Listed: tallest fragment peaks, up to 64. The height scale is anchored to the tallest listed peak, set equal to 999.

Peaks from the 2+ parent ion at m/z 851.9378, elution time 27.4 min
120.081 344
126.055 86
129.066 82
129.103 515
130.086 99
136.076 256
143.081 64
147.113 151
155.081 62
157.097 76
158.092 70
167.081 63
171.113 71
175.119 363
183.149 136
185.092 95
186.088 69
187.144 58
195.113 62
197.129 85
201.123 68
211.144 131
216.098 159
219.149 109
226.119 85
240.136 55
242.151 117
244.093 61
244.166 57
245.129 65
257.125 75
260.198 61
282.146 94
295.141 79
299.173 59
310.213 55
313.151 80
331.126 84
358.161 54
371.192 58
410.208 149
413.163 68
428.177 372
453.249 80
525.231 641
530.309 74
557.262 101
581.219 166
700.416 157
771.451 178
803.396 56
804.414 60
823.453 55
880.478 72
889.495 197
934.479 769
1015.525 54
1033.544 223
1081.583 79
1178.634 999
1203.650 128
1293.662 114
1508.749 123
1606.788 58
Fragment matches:
mz,ion
175.119,y1 +R
530.309,y5
700.416,y7 +GL
771.451,y8 +A
1081.583,y10 +FY
1178.634,y11 +P
1293.662,y12 +D
1508.749,y14 +SQ
803.396,y15^2 +P
195.113,b2 +PP
282.146,b3 +S
410.208,b4 +Q
525.231,b5 +D
158.092,y1-NH3
129.066,internal-AG
157.097,internal-PS-CO
167.081,internal-PS-H2O
171.113,internal-GL
185.092,internal-PS
186.088,internal-GQ
216.098,internal-SQ
242.151,internal-AGL
244.093,internal-QD
245.129,internal-PF
257.125,internal-GQA
295.141,internal-PSQ-H2O
299.173,internal-LGQ
313.151,internal-PSQ
331.126,internal-SQD
428.177,internal-PSQD
120.081,Imm-F
136.076,Imm-Y
Putative peptide: PPSQDPFYAGLGQAVR [99%]
Elemental formula: C77H115N21O23; Precursor error: +8.0 ppm; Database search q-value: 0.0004; Protein match: Putative ATP synthase F0, subunit I (NITMOv2_4182, A0A0K2GIW8); Species: Nitrospira moscoviensis; Stretches of unproven order: F7-Y8, G10-L11, G12-V15

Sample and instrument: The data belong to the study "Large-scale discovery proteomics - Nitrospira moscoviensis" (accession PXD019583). The sample was taken from Nitrospira moscoviensis. Experimental condition: strain: M-1; genome: NZ_CP011801.1; material: cells; medium: NOB mineral salts medium with nitrite; setting: membrane bioreactor, steady state; extract: membrane protein fraction (DDM solubilised). The sample was digested using trypsin. Mass spectrometer used: Q Exactive.